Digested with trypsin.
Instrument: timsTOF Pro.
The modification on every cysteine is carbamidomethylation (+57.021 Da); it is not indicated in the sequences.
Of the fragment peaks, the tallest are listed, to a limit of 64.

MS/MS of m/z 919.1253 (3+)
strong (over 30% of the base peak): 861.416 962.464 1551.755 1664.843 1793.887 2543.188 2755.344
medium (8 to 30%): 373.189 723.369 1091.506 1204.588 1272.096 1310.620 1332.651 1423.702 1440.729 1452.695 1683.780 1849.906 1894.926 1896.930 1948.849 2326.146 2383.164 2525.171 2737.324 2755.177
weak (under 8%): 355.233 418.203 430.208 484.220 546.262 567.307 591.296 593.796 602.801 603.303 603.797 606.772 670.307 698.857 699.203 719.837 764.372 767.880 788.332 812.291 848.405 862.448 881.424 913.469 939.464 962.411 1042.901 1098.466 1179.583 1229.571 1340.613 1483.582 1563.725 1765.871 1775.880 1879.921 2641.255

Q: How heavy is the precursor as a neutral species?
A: 2754.354 Da, found by subtracting 1.00728 from the m/z and multiplying the difference by 3.

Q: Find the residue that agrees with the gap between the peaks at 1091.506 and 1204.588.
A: The step is 113.082; leucine or isoleucine (L/I) has residue mass 113.084 and matches it.

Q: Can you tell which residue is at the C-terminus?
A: Arginine, i.e. R.

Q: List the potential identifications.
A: IVCGPSESHLVMLQLETPAQFNER
Reliability: 98%

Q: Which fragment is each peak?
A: 355.233: internal LQL | 373.189: b_3 | 418.203: y_3 | 430.208: b_4 | 484.220: b_9^2 | 546.262: y_9^2 | 593.796: y_10-H2O^2 | 602.801: y_10^2 | 603.303: y_10^2+i | 723.369: y_12^2 | 764.372: y_6 | 767.880: b_14-NH3^2 | 848.405: y_22^3 | 861.416: y_7 | 881.424: y_23^3 | 939.464: b_17-NH3^2 | 962.464: y_8 | 1091.506: y_9 | 1179.583: b_11 | 1204.588: y_10 | 1272.096: y_22^2 | 1310.620: b_12 | 1332.651: y_11 | 1423.702: b_13 | 1551.755: b_14 | 1664.843: b_15 | 1775.880: b_16-H2O | 1793.887: b_16 | 1894.926: b_17 | 2326.146: y_20 | 2383.164: y_21 | 2525.171: y_22-H2O | 2543.188: y_22 | 2755.344: p